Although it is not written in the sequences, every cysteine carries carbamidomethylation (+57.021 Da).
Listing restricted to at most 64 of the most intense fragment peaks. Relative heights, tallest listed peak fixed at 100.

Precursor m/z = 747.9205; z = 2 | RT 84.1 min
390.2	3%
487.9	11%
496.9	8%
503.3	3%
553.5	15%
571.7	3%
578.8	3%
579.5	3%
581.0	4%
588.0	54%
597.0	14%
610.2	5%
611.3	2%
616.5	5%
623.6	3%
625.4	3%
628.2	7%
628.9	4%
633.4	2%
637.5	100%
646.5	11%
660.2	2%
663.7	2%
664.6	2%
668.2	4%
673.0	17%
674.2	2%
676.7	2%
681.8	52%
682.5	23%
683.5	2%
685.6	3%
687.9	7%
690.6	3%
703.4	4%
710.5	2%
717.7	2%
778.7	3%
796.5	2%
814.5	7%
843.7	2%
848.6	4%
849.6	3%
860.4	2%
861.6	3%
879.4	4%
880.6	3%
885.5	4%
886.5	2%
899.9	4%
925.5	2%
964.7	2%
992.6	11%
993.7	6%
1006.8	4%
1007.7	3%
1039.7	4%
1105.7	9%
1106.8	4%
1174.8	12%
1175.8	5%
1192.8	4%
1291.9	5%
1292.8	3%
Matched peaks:
m/z 390.2: y4
m/z 487.9: b9-H2O²⁺
m/z 503.3: y5
m/z 553.5: b10²⁺
m/z 588.0: b11-H2O²⁺
m/z 597.0: b11²⁺
m/z 610.2: b5
m/z 611.3: b5+i
m/z 616.5: y6
m/z 637.5: b12-H2O²⁺
m/z 646.5: b12²⁺
m/z 673.0: b13-H2O²⁺
m/z 681.8: b13²⁺ or b6
m/z 778.7: b7
m/z 796.5: y8-H2O
m/z 814.5: y8
m/z 861.6: b8-H2O
m/z 885.5: y9
m/z 886.5: y9+i
m/z 992.6: b9
m/z 993.7: b9+i
m/z 1105.7: b10
m/z 1106.8: b10+i
m/z 1174.8: b11-H2O
m/z 1175.8: b11-H2O+i
m/z 1192.8: b11
m/z 1291.9: b12
m/z 1292.8: b12+i
First choice: HPVLYAPTILSVAN
Chance of being right: 0.99
Other candidates: none found
Molecular formula: C70H111N17O19
Mass error: +1.5 ppm
Bond coverage: 8 of 13
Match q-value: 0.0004
Specificity: one end was not made by the enzyme

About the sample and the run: Enzyme: trypsin. How were the spectra acquired? On LTQ Orbitrap Velos, using CID. Expect fragment mass errors of up to 0.5 m/z.